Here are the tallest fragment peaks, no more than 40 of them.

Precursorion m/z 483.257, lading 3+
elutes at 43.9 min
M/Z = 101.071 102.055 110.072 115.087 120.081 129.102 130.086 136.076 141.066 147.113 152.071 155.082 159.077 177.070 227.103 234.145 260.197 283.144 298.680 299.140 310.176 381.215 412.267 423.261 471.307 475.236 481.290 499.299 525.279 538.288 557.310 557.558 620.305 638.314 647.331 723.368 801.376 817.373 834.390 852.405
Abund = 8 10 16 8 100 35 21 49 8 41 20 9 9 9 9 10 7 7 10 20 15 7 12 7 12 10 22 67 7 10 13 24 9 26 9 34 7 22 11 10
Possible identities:
1. ARIASPEGQDYLK (0.99)
Theoretical neutral mass: 1446.7467 Da
Explained intensity: 53%
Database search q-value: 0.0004
Protein: RNA-splicing ligase RtcB homolog (Rtcb, Q99LF4)
Position in protein: 296-308
Protein's organism: Mus musculus
Peptide ends: one end was not made by the enzyme
Order not fixed by the main ion series: A1-A4, G8-Q9
Peaks accounted for: 101.071: imm. Q, 102.055: imm. E, 129.102: y(1)-H2O, 130.086: y(1)-NH3, 136.076: imm. Y, 141.066: AS-H2O internal, 147.113: y(1), 159.077: AS internal, 227.103: PE internal, 260.197: y(2), 298.680: b(6)^2+, 412.267: b(4), 423.261: y(3), 471.307: a(5), 475.236: y(8)^2+, 481.290: b(5)-H2O, 499.299: b(5), 538.288: y(4), 723.368: y(6), 852.405: y(7)

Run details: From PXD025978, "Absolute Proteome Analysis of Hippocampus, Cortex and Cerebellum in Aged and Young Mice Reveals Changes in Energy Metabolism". This sample is of Mus musculus origin. Sample details: strain: C57BL/10J; extract: SDS lysate, MED FASP LysC and trypsin digest. Proteins were cut into peptides with trypsin. Spectra were recorded on Q Exactive HF using HCD fragmentation.